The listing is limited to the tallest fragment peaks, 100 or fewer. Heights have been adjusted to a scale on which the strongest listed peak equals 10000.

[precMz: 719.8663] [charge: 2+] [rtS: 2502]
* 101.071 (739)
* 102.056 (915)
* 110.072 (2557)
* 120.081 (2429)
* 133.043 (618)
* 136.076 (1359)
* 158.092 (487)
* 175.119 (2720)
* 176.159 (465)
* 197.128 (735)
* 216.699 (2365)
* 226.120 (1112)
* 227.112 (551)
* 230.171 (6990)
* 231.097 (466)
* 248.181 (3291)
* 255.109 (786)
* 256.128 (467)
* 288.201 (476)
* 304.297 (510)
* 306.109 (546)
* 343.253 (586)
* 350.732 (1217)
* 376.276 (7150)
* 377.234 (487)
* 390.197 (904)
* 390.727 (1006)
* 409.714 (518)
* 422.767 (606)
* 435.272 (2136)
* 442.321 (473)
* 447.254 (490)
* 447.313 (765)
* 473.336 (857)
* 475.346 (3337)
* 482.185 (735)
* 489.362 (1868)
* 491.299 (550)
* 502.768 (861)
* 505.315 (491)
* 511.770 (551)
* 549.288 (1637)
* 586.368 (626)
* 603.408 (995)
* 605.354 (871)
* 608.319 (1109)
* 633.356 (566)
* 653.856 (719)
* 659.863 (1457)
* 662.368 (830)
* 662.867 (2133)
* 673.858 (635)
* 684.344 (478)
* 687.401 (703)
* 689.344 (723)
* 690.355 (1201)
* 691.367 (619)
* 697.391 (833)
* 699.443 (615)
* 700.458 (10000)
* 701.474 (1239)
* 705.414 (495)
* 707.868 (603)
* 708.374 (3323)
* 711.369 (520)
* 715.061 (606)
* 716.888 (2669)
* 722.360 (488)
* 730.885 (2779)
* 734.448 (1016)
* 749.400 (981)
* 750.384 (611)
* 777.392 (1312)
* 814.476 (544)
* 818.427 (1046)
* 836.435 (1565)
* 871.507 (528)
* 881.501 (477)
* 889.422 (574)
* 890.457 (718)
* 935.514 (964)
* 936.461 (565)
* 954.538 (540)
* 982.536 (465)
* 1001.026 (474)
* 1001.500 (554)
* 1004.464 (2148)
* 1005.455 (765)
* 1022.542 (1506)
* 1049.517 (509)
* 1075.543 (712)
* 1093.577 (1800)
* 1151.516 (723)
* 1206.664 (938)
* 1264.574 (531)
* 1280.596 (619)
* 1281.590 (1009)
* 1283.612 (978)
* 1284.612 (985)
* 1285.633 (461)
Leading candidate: [TMT6plex]-C[Carbamidomethyl]LGEAEDFIR
Match probability: 0.90
Formula: C59[13C]4H100N15[15N]O20S
Calculated monoisotopic mass: 1437.7125 Da
Precursor error: +3.8 ppm
Backbone bonds with an ion: 6 of 9
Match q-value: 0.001
Neutral mass: 1437.718 Da
Stretches of unproven order: L2-E4, A5-E6
Peak labels: 175.119 = y(1), 288.201 = y(2), 435.272 = y(3), 1049.517 = y(9), 390.197 = b(1), 689.344 = b(4), 889.422 = b(6), 1151.516 = b(8), 158.092 = y(1)-NH3, 102.056 = immonium E, 120.081 = immonium F, 133.043 = immonium C(cam), 230.171 = cleaved tag

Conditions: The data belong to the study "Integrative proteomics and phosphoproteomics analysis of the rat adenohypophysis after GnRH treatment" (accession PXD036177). In terms of species, the sample is from Rattus norvegicus. Recorded for this sample: material: adenohypophysis; multiplexed conditions: negative control and GnRH (gonadorelin) treated. Digestion protease: trypsin. Spectra were recorded on Q Exactive HF using HCD fragmentation.